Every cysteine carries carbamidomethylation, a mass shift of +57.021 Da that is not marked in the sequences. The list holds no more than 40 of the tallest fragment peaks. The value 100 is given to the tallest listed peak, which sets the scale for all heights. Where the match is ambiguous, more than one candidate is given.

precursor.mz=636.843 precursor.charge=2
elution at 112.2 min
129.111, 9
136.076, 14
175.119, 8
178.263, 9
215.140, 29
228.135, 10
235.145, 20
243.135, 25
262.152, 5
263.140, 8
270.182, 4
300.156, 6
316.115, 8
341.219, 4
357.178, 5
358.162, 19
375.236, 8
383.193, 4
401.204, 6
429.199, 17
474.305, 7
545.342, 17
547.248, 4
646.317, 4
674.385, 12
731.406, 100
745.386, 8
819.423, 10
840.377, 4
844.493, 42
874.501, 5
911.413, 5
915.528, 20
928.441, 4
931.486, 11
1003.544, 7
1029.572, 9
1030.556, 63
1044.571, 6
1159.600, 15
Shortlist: {"IEN[+0.9840]ALGEAVLSR": "near certain"}
Mods: deamidation on N3 | Molecular formula: C54H93N15O20 | Monoisotopic mass: 1271.6721 Da | Share of listed intensity explained: 72% | From protein: 30S ribosomal protein S1 (rpsA, Q2KE13) | Residues the ladder does not order: none
Annotated peaks: y(7) 731.41, y(10) 1030.56, y(8) 844.49, a(2) 215.14, b(2) 243.14, y(9) 915.53, b(3) 358.16, y(5) 545.34, b(4) 429.20, y(11) 1159.60, y(6) 674.39, y(1) 175.12, internal EN[+0.9840]A 316.12, y(3) 375.24, y(4) 474.31, internal N[+0.9840]AL 300.16, a(4) 401.20, y(2) 262.15, internal N[+0.9840]ALG 357.18

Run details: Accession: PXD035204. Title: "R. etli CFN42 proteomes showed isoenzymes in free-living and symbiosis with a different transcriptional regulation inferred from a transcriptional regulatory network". The sample material stems from Rhizobium etli CFN 42. Conditions of this sample: strain: CFN42; material: free-living cells; setting: free-living culture; time: 6 h growth; medium: minimal medium with ammonium chloride and succinate. Proteolysis was carried out with trypsin. Setup: LTQ, HCD.